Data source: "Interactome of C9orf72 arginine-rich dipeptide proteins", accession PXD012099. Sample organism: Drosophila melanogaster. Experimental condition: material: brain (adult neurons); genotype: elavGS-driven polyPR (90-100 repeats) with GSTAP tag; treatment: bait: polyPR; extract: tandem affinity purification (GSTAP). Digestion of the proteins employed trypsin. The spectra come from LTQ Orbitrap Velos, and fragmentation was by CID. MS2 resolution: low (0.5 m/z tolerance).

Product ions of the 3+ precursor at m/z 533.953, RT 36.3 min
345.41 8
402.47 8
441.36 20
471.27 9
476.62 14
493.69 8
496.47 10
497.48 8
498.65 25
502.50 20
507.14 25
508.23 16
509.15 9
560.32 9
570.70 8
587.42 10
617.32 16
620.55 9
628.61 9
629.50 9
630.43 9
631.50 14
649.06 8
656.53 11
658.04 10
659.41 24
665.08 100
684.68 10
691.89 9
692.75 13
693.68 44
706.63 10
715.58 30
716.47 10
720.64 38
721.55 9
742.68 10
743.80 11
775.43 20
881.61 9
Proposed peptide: no reliable match
Neutral mass: 1598.837 Da